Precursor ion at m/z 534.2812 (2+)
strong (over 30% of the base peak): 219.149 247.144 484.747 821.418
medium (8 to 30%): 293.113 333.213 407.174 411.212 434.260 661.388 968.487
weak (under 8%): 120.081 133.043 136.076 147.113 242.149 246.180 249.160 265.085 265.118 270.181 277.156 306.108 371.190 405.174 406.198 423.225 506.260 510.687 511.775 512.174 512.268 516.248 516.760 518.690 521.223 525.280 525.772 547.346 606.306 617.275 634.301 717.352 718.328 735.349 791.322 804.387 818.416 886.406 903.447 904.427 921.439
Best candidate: VFC[+57.0215]NLTSVK [0.99]
PTMs: carbamidomethylation on C3 | Formula: C47H78N12O14S | Calculated monoisotopic mass: 1066.5481 Da | Precursor mass error: -0.3 ppm | Bond coverage: 8 of 8
Fragment annotation:
147.113,y1
246.180,y2
333.213,y3
434.260,y4
547.346,y5
661.388,y6
821.418,y7
411.212,y7²⁺
968.487,y8
484.747,y8²⁺
247.144,b2
407.174,b3
521.223,b4
634.301,b5
735.349,b6
804.387,y7-NH3
617.275,b5-NH3
718.328,b6-NH3
903.447,b8-H2O
904.427,b8-NH3
219.149,a2
606.306,a5
525.280,prec-H2O²⁺
525.772,prec-NH3²⁺
120.081,immonium F
133.043,immonium C(cam)

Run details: Conditions of this sample: run type: standard. Fragmentation: HCD. Origin: chemical peptide synthesis.